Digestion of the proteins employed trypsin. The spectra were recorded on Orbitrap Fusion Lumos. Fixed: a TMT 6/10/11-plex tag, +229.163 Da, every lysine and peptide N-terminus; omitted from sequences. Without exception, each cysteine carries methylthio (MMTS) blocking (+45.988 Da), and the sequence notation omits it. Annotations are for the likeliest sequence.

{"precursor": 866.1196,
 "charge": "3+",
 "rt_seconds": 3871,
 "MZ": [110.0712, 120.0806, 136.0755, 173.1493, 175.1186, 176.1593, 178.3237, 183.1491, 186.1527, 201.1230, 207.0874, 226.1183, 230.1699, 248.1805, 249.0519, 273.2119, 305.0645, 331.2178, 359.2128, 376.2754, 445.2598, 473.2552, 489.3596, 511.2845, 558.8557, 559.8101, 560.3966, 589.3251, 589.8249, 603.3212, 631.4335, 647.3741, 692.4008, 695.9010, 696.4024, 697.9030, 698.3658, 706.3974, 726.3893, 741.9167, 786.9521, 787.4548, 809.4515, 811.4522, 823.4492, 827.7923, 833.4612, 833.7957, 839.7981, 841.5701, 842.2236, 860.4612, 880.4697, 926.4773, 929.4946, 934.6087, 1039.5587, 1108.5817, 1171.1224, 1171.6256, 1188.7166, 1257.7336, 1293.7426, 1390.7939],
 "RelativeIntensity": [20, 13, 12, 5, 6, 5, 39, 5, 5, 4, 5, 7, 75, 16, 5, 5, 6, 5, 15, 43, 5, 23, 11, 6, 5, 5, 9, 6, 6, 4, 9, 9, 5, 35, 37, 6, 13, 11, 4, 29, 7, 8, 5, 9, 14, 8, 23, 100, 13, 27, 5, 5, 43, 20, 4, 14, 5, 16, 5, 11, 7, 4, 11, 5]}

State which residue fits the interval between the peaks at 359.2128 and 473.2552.
The gap is 114.0424, which matches asparagine (N), residue mass 114.0429.

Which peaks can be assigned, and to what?
376.2754 is y1, 934.6087 is y5, 1293.7426 is y8, 647.3741 is y8++, 1390.7939 is y9, 695.9010 is y9++, 359.2128 is b1, 473.2552 is b2, 698.3658 is b4, 811.4522 is b5, 926.4773 is b6, 1039.5587 is b7, 786.9521 is y11-H3PO4++, 1108.5817 is b8-H3PO4, 331.2178 is a1, 445.2598 is a2, 833.4612 is precursor-H3PO4+++, 230.1699 is intact tag, 696.4024 is y9++ iso1, 787.4548 is y11-H3PO4++ iso1

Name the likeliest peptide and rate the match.
ENPQLDIS(+79.97)PPCLGGSKK (prob. 99%)

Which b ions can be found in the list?
b1, b2, b4, b5, b6 and b7.

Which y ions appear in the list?
y1, y5, y8 and y9.

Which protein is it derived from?
BolA-like protein 1 (Bola1, Q9D8S9), residues 116 to 132.

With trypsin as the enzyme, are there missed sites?
Uncut after K16; total 1.